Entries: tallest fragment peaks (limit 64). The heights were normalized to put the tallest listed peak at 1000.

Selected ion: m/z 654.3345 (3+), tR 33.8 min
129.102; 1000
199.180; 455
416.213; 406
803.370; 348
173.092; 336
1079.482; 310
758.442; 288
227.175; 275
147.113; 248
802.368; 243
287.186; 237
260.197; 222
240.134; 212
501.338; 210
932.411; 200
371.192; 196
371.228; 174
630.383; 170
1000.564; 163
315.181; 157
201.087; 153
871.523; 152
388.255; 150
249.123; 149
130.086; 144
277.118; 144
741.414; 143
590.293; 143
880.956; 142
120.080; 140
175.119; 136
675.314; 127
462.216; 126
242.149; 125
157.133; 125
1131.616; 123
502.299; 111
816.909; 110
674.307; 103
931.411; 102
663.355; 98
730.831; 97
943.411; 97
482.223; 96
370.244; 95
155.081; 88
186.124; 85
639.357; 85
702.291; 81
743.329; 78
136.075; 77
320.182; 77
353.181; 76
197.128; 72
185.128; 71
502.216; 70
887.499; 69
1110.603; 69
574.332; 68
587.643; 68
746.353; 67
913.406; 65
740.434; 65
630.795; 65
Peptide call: AQ(deam)KDEEKMEIQEIQLK
Match probability: 0.99
Elemental formula: C83H141N21O31S
Calculated monoisotopic mass: 1959.9823 Da
Precursor error: -0.3 ppm
Matched intensity: 46%
Cleavages seen: 12 of 15
Source protein: Tropomyosin alpha-1 chain (TPM1, P09493)
Species: Homo sapiens
Order not fixed by the main ion series: A1-Q2, D4-E6
Ion assignments:
129.102; 1000 <y1-H2O>
199.180; 455 <?>
416.213; 406 <?>
803.370; 348 <?>
173.092; 336 <a2>
1079.482; 310 <?>
758.442; 288 <y6>
227.175; 275 <?>
147.113; 248 <y1>
802.368; 243 <?>
287.186; 237 <?>
260.197; 222 <y2>
240.134; 212 <?>
501.338; 210 <y4>
932.411; 200 <?>
371.192; 196 <int. EIQ>
371.228; 174 <y3-NH3>
630.383; 170 <y5>
1000.564; 163 <y8>
315.181; 157 <?>
201.087; 153 <b2>
871.523; 152 <y7>
388.255; 150 <y3>
249.123; 149 <?>
130.086; 144 <y1-NH3>
277.118; 144 <?>
741.414; 143 <y6-NH3>
590.293; 143 <?>
880.956; 142 <y14 2+>
120.080; 140 <?>
175.119; 136 <?>
675.314; 127 <?>
462.216; 126 <?>
242.149; 125 <?>
157.133; 125 <?>
1131.616; 123 <y9>
502.299; 111 <?>
816.909; 110 <y13 2+>
674.307; 103 <?>
931.411; 102 <?>
663.355; 98 <?>
730.831; 97 <b12 2+>
943.411; 97 <b8-H2O>
482.223; 96 <?>
370.244; 95 <y3-H2O>
155.081; 88 <?>
186.124; 85 <?>
639.357; 85 <?>
702.291; 81 <b6>
743.329; 78 <?>
136.075; 77 <?>
320.182; 77 <?>
353.181; 76 <int. EIQ-H2O>
197.128; 72 <?>
185.128; 71 <?>
502.216; 70 <int. Q(deam)KDE>
887.499; 69 <?>
1110.603; 69 <?>
574.332; 68 <?>
587.643; 68 <y14 3+>
746.353; 67 <?>
913.406; 65 <?>
740.434; 65 <y6-H2O>
630.795; 65 <?>

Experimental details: Sample from Homo sapiens. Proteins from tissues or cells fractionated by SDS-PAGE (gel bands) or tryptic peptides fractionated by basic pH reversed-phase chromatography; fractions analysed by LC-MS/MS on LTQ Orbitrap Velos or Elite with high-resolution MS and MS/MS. Sample conditions: clinical group: histologically normal; time: fetal; material: heart; extract: basic reversed-phase peptide fractionation; method: basic reversed-phase fractionation, LTQ Orbitrap Elite; fraction: 08. Proteins were cut into peptides with trypsin. Frag. method: HCD.